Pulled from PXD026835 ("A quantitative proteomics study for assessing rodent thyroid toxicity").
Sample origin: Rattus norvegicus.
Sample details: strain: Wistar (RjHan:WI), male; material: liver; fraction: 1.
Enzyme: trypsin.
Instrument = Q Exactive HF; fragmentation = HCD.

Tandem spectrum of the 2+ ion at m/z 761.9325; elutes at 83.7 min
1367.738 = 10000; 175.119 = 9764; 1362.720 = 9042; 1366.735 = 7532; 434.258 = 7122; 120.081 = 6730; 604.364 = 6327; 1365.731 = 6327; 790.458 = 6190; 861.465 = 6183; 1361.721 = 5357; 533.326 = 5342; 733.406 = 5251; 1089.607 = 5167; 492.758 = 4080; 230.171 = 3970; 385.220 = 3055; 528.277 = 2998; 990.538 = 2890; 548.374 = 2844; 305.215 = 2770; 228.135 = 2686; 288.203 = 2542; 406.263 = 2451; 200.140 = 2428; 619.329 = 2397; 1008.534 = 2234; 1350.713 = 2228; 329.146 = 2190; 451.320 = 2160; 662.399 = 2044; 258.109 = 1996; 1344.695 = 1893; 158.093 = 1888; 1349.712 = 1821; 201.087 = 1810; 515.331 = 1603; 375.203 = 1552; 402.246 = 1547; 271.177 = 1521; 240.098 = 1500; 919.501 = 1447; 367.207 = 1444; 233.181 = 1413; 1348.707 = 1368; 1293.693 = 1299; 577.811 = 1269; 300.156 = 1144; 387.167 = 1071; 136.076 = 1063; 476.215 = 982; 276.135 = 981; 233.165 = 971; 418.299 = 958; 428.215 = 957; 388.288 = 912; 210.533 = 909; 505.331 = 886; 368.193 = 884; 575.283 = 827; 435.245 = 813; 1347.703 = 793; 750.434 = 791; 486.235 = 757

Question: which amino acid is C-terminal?
R, that is, arginine.

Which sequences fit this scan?
[TMTpro]-EVAEQFLNIR - 99%

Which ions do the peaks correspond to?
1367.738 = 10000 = ?; 175.119 = 9764 = y1; 1362.720 = 9042 = ?; 1366.735 = 7532 = ?; 434.258 = 7122 = b1; 120.081 = 6730 = imm(F); 604.364 = 6327 = b3; 1365.731 = 6327 = ?; 790.458 = 6190 = y6; 861.465 = 6183 = b5; 1361.721 = 5357 = ?; 533.326 = 5342 = b2; 733.406 = 5251 = b4; 1089.607 = 5167 = y9; 492.758 = 4080 = ?; 230.171 = 3970 = ?; 385.220 = 3055 = y3-NH3; 528.277 = 2998 = ?; 990.538 = 2890 = y8; 548.374 = 2844 = ?; 305.215 = 2770 = cleaved tag; 228.135 = 2686 = int(LN); 288.203 = 2542 = y2; 406.263 = 2451 = a1; 200.140 = 2428 = int(LN-CO); 619.329 = 2397 = ?; 1008.534 = 2234 = b6; 1350.713 = 2228 = ?; 329.146 = 2190 = int(AEQ); 451.320 = 2160 = ?; 662.399 = 2044 = y5; 258.109 = 1996 = int(EQ); 1344.695 = 1893 = ?; 158.093 = 1888 = y1-NH3; 1349.712 = 1821 = ?; 201.087 = 1810 = int(AE); 515.331 = 1603 = y4; 375.203 = 1552 = int(FLN); 402.246 = 1547 = y3; 271.177 = 1521 = y2-NH3; 240.098 = 1500 = int(EQ-H2O); 919.501 = 1447 = y7; 367.207 = 1444 = ?; 233.181 = 1413 = ?; 1348.707 = 1368 = ?; 1293.693 = 1299 = ?; 577.811 = 1269 = ?; 300.156 = 1144 = int(VAE); 387.167 = 1071 = ?; 136.076 = 1063 = ?; 476.215 = 982 = int(AEQF); 276.135 = 981 = int(QF); 233.165 = 971 = ?; 418.299 = 958 = ?; 428.215 = 957 = int(VAEQ); 388.288 = 912 = ?; 210.533 = 909 = ?; 505.331 = 886 = a2; 368.193 = 884 = ?; 575.283 = 827 = ?; 435.245 = 813 = ?; 1347.703 = 793 = ?; 750.434 = 791 = ?; 486.235 = 757 = ?

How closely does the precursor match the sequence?
We calculate m/z 761.9311, so the error is +1.9 ppm.

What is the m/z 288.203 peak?
The ion y2 accounts for m/z 288.203: the last 2 residues (IR), charge 1+.